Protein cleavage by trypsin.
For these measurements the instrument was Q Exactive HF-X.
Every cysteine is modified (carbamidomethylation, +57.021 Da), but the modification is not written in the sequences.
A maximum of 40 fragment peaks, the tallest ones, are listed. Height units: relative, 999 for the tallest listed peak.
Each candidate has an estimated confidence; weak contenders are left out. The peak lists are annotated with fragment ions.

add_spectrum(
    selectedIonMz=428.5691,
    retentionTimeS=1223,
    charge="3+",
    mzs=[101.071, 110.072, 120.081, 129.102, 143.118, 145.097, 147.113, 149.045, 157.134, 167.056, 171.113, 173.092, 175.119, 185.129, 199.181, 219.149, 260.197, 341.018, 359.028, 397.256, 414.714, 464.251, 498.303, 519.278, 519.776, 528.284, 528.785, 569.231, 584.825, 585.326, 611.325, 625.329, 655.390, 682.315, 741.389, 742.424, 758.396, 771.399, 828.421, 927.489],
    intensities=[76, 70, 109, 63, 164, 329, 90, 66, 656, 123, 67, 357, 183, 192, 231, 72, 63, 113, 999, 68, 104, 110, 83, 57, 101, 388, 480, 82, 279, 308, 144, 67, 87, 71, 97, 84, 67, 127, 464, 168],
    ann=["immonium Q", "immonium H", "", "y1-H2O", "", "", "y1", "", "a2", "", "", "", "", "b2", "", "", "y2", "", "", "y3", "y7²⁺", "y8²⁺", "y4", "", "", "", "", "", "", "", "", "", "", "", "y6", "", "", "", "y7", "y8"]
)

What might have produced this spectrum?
{"ALTAVSDQTHIK": 0.99}

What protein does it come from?
Ribonucleoside-diphosphate reductase subunit alpha (nrdE, P9WH75, Mycobacterium tuberculosis), residues 452 to 463.

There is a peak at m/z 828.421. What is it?
At m/z 828.421 the ion is y7, which denotes the last 7 residues (SDQTHIK), charge 1+.